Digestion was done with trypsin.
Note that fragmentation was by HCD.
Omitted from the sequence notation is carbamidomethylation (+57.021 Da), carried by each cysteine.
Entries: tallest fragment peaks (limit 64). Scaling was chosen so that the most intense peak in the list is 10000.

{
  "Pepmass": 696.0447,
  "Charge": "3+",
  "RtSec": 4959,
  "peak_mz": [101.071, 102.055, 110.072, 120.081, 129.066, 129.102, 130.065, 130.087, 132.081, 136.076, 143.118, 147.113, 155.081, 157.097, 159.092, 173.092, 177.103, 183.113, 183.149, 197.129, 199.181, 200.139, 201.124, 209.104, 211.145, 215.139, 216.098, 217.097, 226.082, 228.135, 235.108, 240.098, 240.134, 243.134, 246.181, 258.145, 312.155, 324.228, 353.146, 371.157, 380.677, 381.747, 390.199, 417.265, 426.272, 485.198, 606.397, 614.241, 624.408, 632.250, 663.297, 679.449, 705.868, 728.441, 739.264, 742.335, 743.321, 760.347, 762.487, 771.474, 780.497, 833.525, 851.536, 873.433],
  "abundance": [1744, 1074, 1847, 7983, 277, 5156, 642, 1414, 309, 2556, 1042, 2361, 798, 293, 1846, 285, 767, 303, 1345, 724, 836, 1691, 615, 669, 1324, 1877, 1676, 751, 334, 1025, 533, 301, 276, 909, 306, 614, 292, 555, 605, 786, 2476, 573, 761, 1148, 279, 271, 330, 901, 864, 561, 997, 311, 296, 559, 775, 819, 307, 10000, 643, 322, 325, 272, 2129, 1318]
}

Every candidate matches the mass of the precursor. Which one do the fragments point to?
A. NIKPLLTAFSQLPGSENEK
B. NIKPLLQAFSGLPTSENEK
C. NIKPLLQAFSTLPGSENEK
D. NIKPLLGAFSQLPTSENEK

The answer is NIKPLLTAFSQLPGSENEK, option A. A count of matched b and y ions gives 11 for A, 4 for B, 8 for C and 4 for D.

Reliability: confident, 99%
Fragment ions: immonium Q 101.071; immonium E 102.055; immonium F 120.081; y1-H2O 129.102; y1-NH3 130.087; y1 147.113; internal PG 155.081; internal TA 173.092; internal PL-CO 183.149; internal LT-H2O 197.129; a2 200.139; internal PL 211.145; internal LT 215.139; internal SQ 216.098; internal FS-H2O 217.097; b2 228.135; internal FS 235.108; y2-H2O 258.145; internal PLL 324.228; internal PGSE 371.157; y7++ 380.677; b7-H2O++ 381.747; y3 390.199; b8-H2O++ 417.265; b8++ 426.272; internal PGSEN 485.198; internal PGSENE 614.241; y6 663.297; b6 679.449; y7-H2O 742.335; y7-NH3 743.321; y7 760.347; b7-H2O 762.487; b7 780.497; b8-H2O 833.525; b8 851.536; y8 873.433